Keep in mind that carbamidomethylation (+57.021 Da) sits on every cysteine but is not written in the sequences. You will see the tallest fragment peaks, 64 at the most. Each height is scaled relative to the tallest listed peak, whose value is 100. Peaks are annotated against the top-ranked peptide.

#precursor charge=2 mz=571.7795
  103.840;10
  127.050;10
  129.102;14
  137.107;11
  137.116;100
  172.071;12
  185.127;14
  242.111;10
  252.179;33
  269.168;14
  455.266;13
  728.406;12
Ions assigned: 269.17 y2 | 455.27 y4 | 728.41 y7 | 172.07 b2 | 137.12 y1-H2O
Possible identities:
  GNDQSVSSVNK[Label:13C(6)15N(2)] (confidence 90%)
PTMs: a heavy SILAC label on K11
Monoisotopic mass: 1141.5455 Da
Explained intensity: 60%
Cleavages seen: 4 of 10
From protein: Zinc finger MYM-type protein 1 (ZMYM1, Q5SVZ6)
Taxon: Homo sapiens
Precursor neutral mass: 1141.544 Da

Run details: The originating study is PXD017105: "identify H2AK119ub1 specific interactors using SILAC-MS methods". Taxonomy: Homo sapiens. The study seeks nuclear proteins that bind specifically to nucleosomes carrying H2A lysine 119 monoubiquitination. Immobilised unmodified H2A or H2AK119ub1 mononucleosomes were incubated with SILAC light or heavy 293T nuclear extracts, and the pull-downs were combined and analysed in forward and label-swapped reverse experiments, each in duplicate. The protein sample was treated with trypsin for digestion. The peptide ions were fragmented by HCD; the mass spectrometer was Q Exactive.